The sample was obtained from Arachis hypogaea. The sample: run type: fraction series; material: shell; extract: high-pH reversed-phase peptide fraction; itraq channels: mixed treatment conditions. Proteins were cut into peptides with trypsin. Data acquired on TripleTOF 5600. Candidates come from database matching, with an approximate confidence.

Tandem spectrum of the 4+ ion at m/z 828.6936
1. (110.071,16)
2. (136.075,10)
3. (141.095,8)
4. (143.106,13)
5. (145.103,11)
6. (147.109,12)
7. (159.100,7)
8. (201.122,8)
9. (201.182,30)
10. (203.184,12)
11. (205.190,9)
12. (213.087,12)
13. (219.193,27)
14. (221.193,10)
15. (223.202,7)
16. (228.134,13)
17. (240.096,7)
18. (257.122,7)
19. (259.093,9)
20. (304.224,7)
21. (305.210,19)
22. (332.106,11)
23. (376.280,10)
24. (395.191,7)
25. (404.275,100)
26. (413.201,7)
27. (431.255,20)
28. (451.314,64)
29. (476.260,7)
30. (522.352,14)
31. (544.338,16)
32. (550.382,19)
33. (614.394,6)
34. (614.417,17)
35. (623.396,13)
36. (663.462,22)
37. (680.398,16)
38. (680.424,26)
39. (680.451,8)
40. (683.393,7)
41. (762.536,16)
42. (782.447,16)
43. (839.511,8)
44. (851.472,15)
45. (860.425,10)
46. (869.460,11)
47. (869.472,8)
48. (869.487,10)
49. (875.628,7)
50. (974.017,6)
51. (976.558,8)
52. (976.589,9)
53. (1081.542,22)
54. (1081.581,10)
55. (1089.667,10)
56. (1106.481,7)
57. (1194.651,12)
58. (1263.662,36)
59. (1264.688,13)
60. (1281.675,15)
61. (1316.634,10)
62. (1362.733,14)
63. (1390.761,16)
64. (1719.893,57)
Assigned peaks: 451.31 [y(1) +K[+304.2054]], 522.35 [y(2) +A], 623.40 [y(3) +T], 680.42 [y(4) +G], 683.39 [y(10)++], 404.28 [b(1) +[+304.2054]-V], 614.42 [b(3) +PL], 976.59 [b(6) +PQH], 1089.67 [b(7) +L], 1390.76 [b(9) +WD], 1719.89 [b(12) +VDD], 974.02 [b(14)++ +VQ], 376.28 [a(1)], 332.11 [internal SED], 476.26 [internal LPQH], 110.07 [Imm-H], 305.21 [intact tag]
Likeliest peptide: [+304.2054]-VPLPQHLWDVDDVQQLSEDIGTAK[+304.2054] 90%
Elemental formula: C134[13C]14H235N37[15N]2O46; Theoretical neutral mass: 3310.7659 Da; Precursor mass error: -6.2 ppm; Matched intensity: 41%; Bonds covered: 11 of 23; Neutral mass: 3310.745 Da; Residues whose order the peaks leave open: P2-L3, P4-H6, W8-D9, V10-D12, V13-Q14, Q15-I20